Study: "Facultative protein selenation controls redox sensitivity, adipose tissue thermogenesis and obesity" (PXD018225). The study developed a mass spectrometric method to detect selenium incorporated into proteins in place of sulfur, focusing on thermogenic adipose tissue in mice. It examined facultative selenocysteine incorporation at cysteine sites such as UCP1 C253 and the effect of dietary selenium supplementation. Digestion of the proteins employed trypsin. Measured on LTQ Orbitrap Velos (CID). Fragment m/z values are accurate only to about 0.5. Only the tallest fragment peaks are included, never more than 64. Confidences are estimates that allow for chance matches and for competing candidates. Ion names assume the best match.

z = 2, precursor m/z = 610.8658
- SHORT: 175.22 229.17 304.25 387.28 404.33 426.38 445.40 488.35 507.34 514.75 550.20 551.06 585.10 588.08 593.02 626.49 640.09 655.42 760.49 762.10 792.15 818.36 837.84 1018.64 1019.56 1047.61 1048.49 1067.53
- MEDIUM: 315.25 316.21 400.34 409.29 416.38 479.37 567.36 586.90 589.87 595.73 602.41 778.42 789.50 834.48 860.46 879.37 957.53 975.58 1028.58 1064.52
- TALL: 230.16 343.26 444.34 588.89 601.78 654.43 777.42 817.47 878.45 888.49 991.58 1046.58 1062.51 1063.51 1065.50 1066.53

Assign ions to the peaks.
175.22,y1 +R
404.33,y4 +ASA
567.36,y5 +Y
777.42,y7 +PL
878.45,y8 +T
343.26,b1 +[+229.1629]-L
444.34,b2 +T
654.43,b4 +PL
817.47,b5 +Y
888.49,b6 +A
975.58,b7 +S
1046.58,b8 +A
229.17,y2-NH3
387.28,y4-NH3
550.20,y5-NH3
760.49,y7-NH3
860.46,y8-H2O
426.38,b2-H2O
957.53,b7-H2O
1028.58,b8-H2O
315.25,a1
416.38,a2
626.49,a4
789.50,a5
1018.64,a8
601.78,precursor-H2O^2+
445.40,b2 M+1
655.42,b4 M+1
778.42,y7 M+1
818.36,b5 M+1
879.37,y8 M+1
1047.61,b8 M+1

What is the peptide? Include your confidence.
1) [+229.1629]-LTPLYASAR (confidence 99%)